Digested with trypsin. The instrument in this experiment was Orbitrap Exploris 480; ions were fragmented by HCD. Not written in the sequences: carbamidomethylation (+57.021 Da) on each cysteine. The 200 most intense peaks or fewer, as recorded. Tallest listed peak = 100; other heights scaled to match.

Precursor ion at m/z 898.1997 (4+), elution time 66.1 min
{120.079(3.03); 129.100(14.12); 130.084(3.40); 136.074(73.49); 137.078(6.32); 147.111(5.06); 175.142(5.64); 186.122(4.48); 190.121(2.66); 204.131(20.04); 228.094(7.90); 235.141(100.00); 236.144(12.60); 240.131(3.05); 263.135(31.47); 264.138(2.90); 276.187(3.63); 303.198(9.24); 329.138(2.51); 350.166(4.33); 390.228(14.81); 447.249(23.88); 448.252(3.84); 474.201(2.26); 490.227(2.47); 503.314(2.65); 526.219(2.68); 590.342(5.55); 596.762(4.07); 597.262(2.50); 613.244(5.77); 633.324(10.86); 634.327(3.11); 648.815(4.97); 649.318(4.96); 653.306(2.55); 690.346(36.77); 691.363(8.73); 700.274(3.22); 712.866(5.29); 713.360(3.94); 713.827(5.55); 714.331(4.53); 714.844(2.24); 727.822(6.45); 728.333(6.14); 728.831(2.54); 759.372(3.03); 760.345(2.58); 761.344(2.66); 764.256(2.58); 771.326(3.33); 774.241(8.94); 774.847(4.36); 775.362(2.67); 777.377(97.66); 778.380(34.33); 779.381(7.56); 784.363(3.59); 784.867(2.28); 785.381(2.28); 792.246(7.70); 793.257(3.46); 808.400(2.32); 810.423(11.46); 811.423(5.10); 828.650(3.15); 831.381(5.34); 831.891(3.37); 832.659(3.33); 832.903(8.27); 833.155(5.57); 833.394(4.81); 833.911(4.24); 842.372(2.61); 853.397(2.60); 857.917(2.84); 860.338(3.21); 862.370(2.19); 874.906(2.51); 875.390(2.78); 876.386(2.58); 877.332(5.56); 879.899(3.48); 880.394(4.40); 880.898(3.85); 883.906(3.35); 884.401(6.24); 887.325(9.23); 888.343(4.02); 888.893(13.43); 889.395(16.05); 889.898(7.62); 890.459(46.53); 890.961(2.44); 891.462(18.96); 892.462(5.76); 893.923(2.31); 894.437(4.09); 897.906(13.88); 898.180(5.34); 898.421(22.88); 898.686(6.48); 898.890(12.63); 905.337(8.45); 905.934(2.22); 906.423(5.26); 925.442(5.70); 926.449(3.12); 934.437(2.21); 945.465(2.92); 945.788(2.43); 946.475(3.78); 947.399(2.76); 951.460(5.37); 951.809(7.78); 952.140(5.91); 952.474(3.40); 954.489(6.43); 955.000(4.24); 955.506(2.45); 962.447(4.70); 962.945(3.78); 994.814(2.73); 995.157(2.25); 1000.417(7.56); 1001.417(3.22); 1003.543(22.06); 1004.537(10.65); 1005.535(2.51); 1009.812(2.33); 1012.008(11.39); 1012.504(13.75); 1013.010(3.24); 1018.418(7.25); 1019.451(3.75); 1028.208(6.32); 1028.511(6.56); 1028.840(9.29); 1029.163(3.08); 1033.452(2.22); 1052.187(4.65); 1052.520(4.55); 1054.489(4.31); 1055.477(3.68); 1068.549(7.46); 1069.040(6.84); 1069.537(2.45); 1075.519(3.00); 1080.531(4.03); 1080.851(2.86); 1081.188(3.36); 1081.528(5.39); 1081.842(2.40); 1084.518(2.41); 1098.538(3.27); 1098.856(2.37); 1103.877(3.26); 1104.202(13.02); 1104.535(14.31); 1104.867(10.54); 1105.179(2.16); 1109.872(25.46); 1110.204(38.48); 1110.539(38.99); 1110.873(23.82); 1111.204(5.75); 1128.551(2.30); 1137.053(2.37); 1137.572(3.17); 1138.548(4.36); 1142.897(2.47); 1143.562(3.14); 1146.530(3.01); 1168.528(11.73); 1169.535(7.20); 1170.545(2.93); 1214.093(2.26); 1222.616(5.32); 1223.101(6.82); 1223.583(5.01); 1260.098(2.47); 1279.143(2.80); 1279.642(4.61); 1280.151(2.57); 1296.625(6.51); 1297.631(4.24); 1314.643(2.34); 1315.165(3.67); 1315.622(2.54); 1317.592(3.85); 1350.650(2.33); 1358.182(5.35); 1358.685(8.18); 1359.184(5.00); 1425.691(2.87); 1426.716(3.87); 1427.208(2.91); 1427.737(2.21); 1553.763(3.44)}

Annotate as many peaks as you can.
147.111 y_1
204.131 y_2
303.198 y_3
390.228 y_4
503.314 y_5
590.342 y_6
810.423 y_8
925.442 y_9
1054.489 y_10
1168.528 y_11
1296.625 y_12
648.815 y_12++
712.866 y_13++
1553.763 y_14
777.377 y_14++
890.459 y_16++
954.489 y_17++
1012.008 y_18++
1068.549 y_19++
1222.616 y_22++
1279.143 y_23++
1358.182 y_25++
1426.716 y_26++
1080.851 y_30+++
1109.872 y_31+++
832.659 y_31++++
1142.897 y_32+++
263.135 b_2
350.166 b_3
1033.452 b_10
1146.530 b_11
1317.592 b_13
727.822 b_14++
784.363 b_15++
962.447 b_18++
129.100 y_1-H2O
130.084 y_1-NH3
186.122 y_2-H2O
1128.551 y_20-NH3++
1214.093 y_22-NH3++
490.227 b_5-H2O
775.362 b_15-H2O++
1138.548 b_21-H2O++
1260.098 b_23-NH3++
235.141 a_2
893.923 precursor-NH3++++
136.074 Y immonium
137.078 Y immonium isotope
236.144 a_2 isotope
264.138 b_2 isotope
649.318 y_12++ isotope
784.867 b_15++ isotope
811.423 y_8 isotope
890.961 y_16++ isotope
926.449 y_9 isotope
962.945 b_18++ isotope
1012.504 y_18++ isotope
1013.010 y_18++ 2nd isotope
1081.188 y_30+++ isotope
1081.528 y_30+++ 2nd isotope
1110.204 y_31+++ isotope
1110.539 y_31+++ 2nd isotope
1110.873 y_31+++ 3rd isotope
1169.535 y_11 isotope
1170.545 y_11 2nd isotope
1279.642 y_23++ isotope
1280.151 y_23++ 2nd isotope
1297.631 y_12 isotope
1358.685 y_25++ isotope
1359.184 y_25++ 2nd isotope
1427.208 y_26++ isotope

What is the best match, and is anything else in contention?
YVSSATEHSAIGNHIDQLIEKKNEDGYSLSVGK
ID confidence: confident